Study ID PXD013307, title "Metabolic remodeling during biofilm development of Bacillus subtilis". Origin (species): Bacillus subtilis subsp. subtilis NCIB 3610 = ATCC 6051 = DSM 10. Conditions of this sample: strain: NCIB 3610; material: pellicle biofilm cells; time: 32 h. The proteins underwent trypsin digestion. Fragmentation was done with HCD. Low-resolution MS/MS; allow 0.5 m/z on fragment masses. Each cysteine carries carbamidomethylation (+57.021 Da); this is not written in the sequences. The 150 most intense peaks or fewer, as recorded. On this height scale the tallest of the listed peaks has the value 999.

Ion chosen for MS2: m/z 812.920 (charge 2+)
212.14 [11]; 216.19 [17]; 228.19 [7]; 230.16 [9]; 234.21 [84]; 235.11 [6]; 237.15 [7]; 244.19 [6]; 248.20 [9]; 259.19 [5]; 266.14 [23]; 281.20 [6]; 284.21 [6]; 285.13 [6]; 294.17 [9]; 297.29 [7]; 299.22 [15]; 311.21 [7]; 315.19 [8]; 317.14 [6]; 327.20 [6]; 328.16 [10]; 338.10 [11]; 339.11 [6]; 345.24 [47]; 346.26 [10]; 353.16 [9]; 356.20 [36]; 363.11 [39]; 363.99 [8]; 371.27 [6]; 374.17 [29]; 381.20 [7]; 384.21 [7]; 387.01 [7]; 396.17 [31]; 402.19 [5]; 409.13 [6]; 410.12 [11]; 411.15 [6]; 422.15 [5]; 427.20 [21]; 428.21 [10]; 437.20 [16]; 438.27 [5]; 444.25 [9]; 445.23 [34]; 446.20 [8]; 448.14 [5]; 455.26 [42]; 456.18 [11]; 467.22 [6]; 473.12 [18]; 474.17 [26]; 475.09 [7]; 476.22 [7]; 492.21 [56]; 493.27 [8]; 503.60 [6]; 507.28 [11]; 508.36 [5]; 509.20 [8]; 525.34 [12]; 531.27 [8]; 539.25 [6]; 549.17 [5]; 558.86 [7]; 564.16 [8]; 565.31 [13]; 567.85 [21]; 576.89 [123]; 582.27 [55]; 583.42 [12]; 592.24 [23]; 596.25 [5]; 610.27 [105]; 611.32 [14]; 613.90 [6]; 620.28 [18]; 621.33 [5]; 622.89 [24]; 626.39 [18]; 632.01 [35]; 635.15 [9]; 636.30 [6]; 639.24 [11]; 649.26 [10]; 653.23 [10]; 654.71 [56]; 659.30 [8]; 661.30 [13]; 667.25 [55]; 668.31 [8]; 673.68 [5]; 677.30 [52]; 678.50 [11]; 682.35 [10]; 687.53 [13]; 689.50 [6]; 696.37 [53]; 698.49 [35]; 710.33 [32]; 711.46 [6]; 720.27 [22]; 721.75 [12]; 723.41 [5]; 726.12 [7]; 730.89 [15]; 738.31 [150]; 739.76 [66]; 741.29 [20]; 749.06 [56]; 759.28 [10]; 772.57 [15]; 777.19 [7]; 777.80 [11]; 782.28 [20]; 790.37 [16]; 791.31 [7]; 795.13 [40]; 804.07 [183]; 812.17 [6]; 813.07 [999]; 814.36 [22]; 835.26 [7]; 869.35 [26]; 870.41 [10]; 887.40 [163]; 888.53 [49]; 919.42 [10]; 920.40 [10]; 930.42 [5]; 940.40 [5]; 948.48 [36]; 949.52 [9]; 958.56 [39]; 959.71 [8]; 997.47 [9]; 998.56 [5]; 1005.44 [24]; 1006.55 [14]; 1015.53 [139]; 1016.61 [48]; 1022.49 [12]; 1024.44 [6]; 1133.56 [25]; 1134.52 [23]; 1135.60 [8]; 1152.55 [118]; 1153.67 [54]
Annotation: 234.21 is y2 +SK, 363.11 is y3 +E, 492.21 is y4 +E, 620.28 is y5 +K, 677.30 is y6 +G, 790.37 is y7 +L, 887.40 is y8 +P, 958.56 is y9 +A, 1015.53 is y10 +G, 1152.55 is y11 +H, 576.89 is y11^2, 626.39 is y12^2 +V, 654.71 is y13^2 +G, 698.49 is y14^2 +S, 749.06 is y15^2 +T, 230.16 is b3 +AGT, 317.14 is b4 +S, 374.17 is b5 +G, 473.12 is b6 +V, 610.27 is b7 +H, 667.25 is b8 +G, 738.31 is b9 +A, 948.48 is b11 +PL, 1005.44 is b12 +G, 1133.56 is b13 +K, 474.17 is y4-H2O, 659.30 is y6-H2O, 997.47 is y10-H2O, 212.14 is b3-H2O, 356.20 is b5-H2O, 455.26 is b6-H2O, 592.24 is b7-H2O, 649.26 is b8-H2O, 720.27 is b9-H2O, 930.42 is b11-H2O, 445.23 is a6, 582.27 is a7, 710.33 is a9, 804.07 is precursor-H2O^2, 363.99 is y3 isotope, 456.18 is b6-H2O isotope, 475.09 is y4-H2O isotope, 493.27 is y4 isotope, 611.32 is b7 isotope, 621.33 is y5 isotope, 668.31 is b8 isotope, 791.31 is y7 isotope, 888.53 is y8 isotope, 949.52 is b11 isotope, 959.71 is y9 isotope, 998.56 is y10-H2O isotope, 1006.55 is b12 isotope, 1016.61 is y10 isotope, 1153.67 is y11 isotope
Top candidate: AGTSGVHGAPLGKEESK
Estimated confidence: near certain
Other possibilities: none
Modifications: none | Formula: C68H113N21O25 | Calculated monoisotopic mass: 1623.8216 Da | Backbone bonds with an ion: 14 of 16 | Observed mass: 1623.825 Da | Residues whose order the peaks leave open: A1-G2, S16-K17